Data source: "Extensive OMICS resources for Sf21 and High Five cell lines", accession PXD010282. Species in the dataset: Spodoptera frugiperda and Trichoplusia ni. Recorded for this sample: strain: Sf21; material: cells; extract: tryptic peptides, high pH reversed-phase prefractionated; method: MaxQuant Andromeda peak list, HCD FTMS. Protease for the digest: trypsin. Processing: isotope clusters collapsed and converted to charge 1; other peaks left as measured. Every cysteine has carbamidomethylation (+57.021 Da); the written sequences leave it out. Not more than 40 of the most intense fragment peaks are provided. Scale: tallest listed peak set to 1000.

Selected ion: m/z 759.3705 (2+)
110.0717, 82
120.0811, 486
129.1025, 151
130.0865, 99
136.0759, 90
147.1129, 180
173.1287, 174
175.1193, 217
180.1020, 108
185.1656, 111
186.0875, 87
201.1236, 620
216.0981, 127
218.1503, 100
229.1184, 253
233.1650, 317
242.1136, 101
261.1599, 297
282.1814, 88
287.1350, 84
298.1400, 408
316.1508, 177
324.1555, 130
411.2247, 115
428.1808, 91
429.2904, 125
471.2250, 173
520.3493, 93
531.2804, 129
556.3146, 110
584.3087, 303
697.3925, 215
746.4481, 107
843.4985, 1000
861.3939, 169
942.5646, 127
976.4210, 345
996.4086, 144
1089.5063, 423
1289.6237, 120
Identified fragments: 175.1193 -> y1 +R | 861.3939 -> y7 | 976.4210 -> y8 +D | 1089.5063 -> y9 +I | 1289.6237 -> y11 +SI | 229.1184 -> b2 +DI | 316.1508 -> b3 +S | 287.1350 -> y2-NH3 | 298.1400 -> b3-H2O | 411.2247 -> b4-H2O | 201.1236 -> a2
Call: DISIIDEEEVAER, probability 99%
Modified residues: none | Mass error: +0.5 ppm | Intensity explained: 35% | Backbone bonds with an ion: 6 of 12